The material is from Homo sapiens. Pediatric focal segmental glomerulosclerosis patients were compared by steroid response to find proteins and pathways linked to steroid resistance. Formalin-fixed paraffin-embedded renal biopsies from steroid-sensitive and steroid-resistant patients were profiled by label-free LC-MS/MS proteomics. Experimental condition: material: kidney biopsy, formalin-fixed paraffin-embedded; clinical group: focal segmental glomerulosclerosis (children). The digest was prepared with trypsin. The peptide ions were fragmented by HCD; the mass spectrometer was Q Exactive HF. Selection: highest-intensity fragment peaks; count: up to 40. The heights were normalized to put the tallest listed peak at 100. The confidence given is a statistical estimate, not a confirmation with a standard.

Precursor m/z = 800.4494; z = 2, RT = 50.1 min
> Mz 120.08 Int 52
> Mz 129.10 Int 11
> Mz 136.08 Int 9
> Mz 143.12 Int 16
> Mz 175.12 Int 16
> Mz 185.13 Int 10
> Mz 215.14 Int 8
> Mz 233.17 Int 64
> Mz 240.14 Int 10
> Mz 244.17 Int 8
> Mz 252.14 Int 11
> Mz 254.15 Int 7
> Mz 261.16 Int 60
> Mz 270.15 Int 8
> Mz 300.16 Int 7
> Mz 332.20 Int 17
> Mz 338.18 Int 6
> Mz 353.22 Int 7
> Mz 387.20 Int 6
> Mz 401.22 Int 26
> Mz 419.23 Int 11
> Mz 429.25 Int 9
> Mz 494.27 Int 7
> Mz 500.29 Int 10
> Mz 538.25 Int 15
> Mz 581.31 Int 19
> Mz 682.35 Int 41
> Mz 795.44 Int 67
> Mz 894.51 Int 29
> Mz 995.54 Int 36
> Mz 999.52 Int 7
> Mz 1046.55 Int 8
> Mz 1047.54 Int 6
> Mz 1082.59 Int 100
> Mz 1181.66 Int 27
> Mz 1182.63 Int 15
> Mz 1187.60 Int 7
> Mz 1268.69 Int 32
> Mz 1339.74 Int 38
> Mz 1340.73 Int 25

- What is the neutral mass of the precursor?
  (m/z − 1.00728) × 2 = 1598.884 Da.

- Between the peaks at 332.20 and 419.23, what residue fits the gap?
  Peak-to-peak difference 87.03; matches serine (S), residue mass 87.03.

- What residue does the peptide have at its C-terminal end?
  Arginine (R).

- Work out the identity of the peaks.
  175.12 → y1
338.18 → y2
494.27 → y3
581.31 → y4
682.35 → y5
795.44 → y6
894.51 → y7
995.54 → y8
1082.59 → y9
1181.66 → y10
1268.69 → y11
1339.74 → y12
261.16 → b2
332.20 → b3
419.23 → b4
401.22 → b4-H2O
500.29 → b5-H2O
233.17 → a2
185.13 → int(LA)
215.14 → int(LT)
120.08 → immonium F
136.08 → immonium Y

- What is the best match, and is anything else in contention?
  FLASVSTVLTSK(fo)YR - 90%

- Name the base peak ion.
  The ion at m/z 1082.59 is y9, corresponding to the last 9 residues (STVLTSKYR), charge 1+.